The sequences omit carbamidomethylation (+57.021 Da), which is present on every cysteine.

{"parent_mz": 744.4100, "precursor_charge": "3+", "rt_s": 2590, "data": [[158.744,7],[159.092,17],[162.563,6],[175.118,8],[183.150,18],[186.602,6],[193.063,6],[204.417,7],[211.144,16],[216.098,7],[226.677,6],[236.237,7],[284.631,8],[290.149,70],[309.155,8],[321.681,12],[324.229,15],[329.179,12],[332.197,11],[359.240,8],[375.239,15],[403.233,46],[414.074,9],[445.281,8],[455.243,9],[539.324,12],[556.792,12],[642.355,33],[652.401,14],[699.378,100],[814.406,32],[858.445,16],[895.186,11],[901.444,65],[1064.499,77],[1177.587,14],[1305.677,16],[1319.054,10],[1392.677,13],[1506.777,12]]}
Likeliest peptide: AAFLLPILSQIYSDGPGEALR
Confidence in the match: 0.99
PTMs: none
Mass error: +3.8 ppm
Matched intensity: 79%
Cleavages seen: 12 of 20
Protein's organism: Homo sapiens
Interpreted peaks: 175.118 is y1 | 183.150 is int. LP-CO | 211.144 is int. LP | 216.098 is int. SQ | 290.149 is b3 | 321.681 is y6²⁺ | 324.229 is int. LLP | 329.179 is int. LSQ | 332.197 is int. AFL | 359.240 is y3 | 375.239 is a4 | 403.233 is b4 | 445.281 is int. AFLL | 642.355 is y6 | 652.401 is int. PILSQI | 699.378 is y7 | 814.406 is y8 | 858.445 is y16²⁺ | 901.444 is y9 | 1064.499 is y10 | 1177.587 is y11 | 1392.677 is y13

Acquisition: Taxonomy: Homo sapiens. Conditions of this sample: run type: fraction series; strain: Hep3B; material: cells; health: hepatocellular carcinoma; method: Q Exactive, data-dependent LC-MS/MS; fraction: fraction 21. Fragmentation technique: HCD.